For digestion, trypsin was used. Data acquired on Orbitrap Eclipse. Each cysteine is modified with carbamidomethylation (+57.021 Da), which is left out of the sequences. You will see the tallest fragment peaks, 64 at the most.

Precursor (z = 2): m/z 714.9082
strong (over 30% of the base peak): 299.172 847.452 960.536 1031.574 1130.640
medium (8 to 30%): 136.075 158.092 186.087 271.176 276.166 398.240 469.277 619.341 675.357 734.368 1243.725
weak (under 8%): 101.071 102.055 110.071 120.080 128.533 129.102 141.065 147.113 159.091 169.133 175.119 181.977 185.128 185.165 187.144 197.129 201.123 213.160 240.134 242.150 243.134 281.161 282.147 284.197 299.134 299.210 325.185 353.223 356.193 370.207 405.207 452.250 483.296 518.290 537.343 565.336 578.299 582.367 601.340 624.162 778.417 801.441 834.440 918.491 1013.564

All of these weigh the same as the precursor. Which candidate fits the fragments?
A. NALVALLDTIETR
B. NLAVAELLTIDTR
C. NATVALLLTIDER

Candidate A. Match counts for b and y ions: 15 for A, 9 for B and 3 for C.

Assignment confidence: 0.99
Labelled peaks: y1 (175.119), y2 (276.166), y3 (405.207), y4 (518.290), y5 (619.341), y6 (734.368), y7 (847.452), y8 (960.536), y9 (1031.574), y10 (1130.640), y11 (1243.725), b2 (186.087), b3 (299.172), b4 (398.240), b5 (469.277), y9-H2O (1013.564), b3-H2O (281.161), b3-NH3 (282.147), b5-NH3 (452.250), b6-NH3 (565.336), a2 (158.092), a3 (271.176), int. AL (185.128), int. LV-CO (185.165), int. LV (213.160), int. IE (243.134), int. ALV (284.197), imm(E) (102.055)